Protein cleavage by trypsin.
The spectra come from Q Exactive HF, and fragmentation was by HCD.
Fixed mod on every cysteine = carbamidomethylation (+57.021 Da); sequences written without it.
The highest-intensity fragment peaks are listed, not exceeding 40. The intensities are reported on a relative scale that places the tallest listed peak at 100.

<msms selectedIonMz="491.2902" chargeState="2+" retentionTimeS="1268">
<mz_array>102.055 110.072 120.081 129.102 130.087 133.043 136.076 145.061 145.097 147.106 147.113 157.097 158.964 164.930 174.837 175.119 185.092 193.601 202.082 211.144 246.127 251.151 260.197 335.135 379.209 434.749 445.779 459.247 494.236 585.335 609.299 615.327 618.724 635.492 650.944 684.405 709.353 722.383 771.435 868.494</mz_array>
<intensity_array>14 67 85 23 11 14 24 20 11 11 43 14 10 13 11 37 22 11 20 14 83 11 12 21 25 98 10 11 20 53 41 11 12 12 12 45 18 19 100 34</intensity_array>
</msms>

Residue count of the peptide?
Residues: 9.

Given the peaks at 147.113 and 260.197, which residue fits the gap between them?
The spacing of 113.084 matches leucine or isoleucine (L/I), whose residue mass is 113.084.

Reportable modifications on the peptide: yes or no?
No, none to report.

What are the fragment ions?
147.113 y1
260.197 y2
684.405 y6
771.435 y7
868.494 y8
434.749 y8 2+
211.144 b2
722.383 b7
129.102 y1-H2O
130.087 y1-NH3
157.097 internal PS-CO
185.092 internal PS
251.151 internal HI
609.299 internal PSVSTH
110.072 immonium H

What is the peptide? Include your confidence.
1. IPSVSTHIK [99%]